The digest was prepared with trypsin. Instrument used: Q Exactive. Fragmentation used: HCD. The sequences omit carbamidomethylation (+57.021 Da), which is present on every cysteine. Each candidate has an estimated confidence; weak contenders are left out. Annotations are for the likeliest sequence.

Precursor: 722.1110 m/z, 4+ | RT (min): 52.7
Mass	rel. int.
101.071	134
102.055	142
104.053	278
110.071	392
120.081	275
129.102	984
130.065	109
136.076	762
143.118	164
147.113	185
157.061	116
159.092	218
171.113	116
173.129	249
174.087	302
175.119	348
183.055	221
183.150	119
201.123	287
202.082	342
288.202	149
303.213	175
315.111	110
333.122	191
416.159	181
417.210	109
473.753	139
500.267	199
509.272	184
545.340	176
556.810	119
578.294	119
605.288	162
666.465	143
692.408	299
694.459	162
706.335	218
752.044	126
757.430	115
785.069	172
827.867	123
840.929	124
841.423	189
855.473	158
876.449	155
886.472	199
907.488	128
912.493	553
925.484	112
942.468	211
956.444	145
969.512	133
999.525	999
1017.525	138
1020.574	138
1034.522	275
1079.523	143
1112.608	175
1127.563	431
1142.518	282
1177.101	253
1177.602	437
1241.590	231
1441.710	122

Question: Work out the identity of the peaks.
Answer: [(175.119, "y1 +R"), (303.213, "y2 +K"), (545.340, "y4 +LE"), (692.408, "y5 +F"), (855.473, "y6 +Y"), (912.493, "y7 +G"), (999.525, "y8 +S"), (500.267, "y8 2+"), (1112.608, "y9 +I"), (556.810, "y9 2+"), (1034.522, "y19 2+"), (1127.563, "y20 2+ +W"), (752.044, "y20 3+"), (1177.101, "y21 2+ +V"), (785.069, "y21 3+"), (202.082, "b2 +NS"), (333.122, "b3 +M"), (315.111, "b3-H2O"), (416.159, "b4-H2O"), (174.087, "a2"), (173.129, "internal TV-CO"), (201.123, "internal TV"), (102.055, "E immonium"), (104.053, "M immonium"), (120.081, "F immonium"), (136.076, "Y immonium"), (159.092, "W immonium"), (1177.602, "y21 2+ M+1")]

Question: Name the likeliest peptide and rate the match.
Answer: NSMTVVWSRPIADGGSDISGYFLEKR 99%

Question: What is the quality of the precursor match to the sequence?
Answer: Error in ppm: -1.0 (calculated m/z 722.1117).

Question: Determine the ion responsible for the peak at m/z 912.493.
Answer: m/z: 912.493 | Ion: y7 | Description: the last 7 residues (GYFLEKR), charge 1+